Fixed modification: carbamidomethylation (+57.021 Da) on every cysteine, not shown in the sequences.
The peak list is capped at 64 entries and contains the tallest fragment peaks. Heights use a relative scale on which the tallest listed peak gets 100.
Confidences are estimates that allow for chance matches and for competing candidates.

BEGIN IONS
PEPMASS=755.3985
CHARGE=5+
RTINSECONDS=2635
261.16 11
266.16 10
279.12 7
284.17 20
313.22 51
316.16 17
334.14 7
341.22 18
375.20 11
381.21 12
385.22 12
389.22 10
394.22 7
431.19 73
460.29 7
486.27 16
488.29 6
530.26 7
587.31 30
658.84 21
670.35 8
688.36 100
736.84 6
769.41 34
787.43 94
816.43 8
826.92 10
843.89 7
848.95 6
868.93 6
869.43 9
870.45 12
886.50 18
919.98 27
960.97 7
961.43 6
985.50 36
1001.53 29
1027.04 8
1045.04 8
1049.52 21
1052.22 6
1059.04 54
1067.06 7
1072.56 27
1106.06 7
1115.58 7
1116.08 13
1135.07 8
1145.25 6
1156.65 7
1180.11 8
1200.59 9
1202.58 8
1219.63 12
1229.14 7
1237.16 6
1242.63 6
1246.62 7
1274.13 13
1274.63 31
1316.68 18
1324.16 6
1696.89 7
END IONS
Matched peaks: y6 = 688.36, y7 = 787.43, internal PFAD = 431.19, a4 = 313.22, y5 = 587.31, y9 = 1001.53, y10 = 1072.56, y12^2 = 658.84, y2 = 284.17, b4 = 341.22, y12 = 1316.68, y8 = 886.50, internal PFA = 316.16, y4 = 486.27, y3 = 385.22, y11 = 1219.63, internal PSPV = 381.21, internal IF = 261.16, internal GAIF = 389.22, y2-H2O = 266.16, y6-H2O = 670.35, a5 = 460.29, b25^2 = 1229.14, internal FM = 279.12, y7^2 = 394.22, internal PFADV = 530.26, internal FAD = 334.14, y16 = 1696.89, y31^3 = 1052.22, b5 = 488.29, y16^2 = 848.95
Putative peptide: VGAIFMVDM(+15.99)AHIAGLVAAGVHPSPVPFADVVTTTTHK [60%]; alternatively VGAIFM(+15.99)VDMAHIAGLVAAGVHPSPVPFADVVTTTTHK [30%]
From protein: Serine hydroxymethyltransferase (glyA, B5Y8G6)
Protein's organism: Coprothermobacter proteolyticus
Precursor neutral mass: 3771.956 Da

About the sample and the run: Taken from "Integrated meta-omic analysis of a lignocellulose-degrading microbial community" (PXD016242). Experimental condition: organism: SEM1b microbial consortium (Ruminiclostridium thermocellum, Coprothermobacter proteolyticus, Methanothermobacter thermautotrophicus and others); material: cells from culture; medium: spruce cellulose medium; time: 18 h. Digestion of the proteins employed trypsin. MS instrument: Q Exactive | fragmentation: HCD.